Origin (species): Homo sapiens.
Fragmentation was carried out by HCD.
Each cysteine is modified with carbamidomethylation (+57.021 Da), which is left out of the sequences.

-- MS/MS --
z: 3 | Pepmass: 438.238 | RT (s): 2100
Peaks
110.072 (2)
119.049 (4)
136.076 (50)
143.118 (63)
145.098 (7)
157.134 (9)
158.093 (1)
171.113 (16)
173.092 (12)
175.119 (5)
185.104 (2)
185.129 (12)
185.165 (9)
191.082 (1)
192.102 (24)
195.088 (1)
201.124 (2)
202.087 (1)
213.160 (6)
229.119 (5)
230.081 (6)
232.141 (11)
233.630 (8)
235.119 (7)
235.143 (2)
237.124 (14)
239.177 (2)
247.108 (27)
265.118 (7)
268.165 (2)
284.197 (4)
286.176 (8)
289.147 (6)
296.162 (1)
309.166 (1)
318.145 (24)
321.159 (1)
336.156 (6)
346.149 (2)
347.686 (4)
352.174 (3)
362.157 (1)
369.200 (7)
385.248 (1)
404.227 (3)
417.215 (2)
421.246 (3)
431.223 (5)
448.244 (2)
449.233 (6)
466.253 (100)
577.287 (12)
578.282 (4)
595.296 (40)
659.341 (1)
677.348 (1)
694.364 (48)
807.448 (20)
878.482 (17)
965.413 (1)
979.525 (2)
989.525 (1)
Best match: AVYTALVEPHGR - 99%
Modifications: none
Formula: C59H93N17O17
Intensity explained: 90%
Bonds covered: 10 of 11
From protein: Serine hydroxymethyltransferase, cytosolic (SHMT1, P34896)
Residues: 126-137
Species: Homo sapiens
Order not fixed by the main ion series: A1-V2
Matched peaks: 110.072 is imm. H | 136.076 is imm. Y | 143.118 is a2 | 145.098 is int(TA-CO) | 157.134 is int(AL-CO) | 158.093 is y1-NH3 | 171.113 is b2 | 173.092 is int(TA) | 175.119 is y1 | 185.104 is y3²⁺ | 185.129 is int(AL) | 185.165 is int(LV-CO) | 195.088 is int(HG) | 201.124 is int(VE-CO) | 213.160 is int(LV) | 229.119 is int(VE) | 232.141 is y2 | 233.630 is y4²⁺ | 235.119 is int(PH) | 237.124 is int(YT-CO) | 247.108 is int(YT-H2O) | 265.118 is int(YT) | 268.165 is int(TAL-H2O) | 284.197 is int(ALV) | 286.176 is int(TAL) | 289.147 is y5-H2O²⁺ | 318.145 is int(YTA-H2O) | 336.156 is int(YTA) | 347.686 is y6²⁺ | 352.174 is y3-NH3 | 369.200 is y3 | 385.248 is int(TALV) | 404.227 is y7²⁺ | 417.215 is b4-H2O | 448.244 is y4-H2O | 466.253 is y4 | 577.287 is y5-H2O | 595.296 is y5 | 694.364 is y6 | 807.448 is y7 | 878.482 is y8 | 979.525 is y9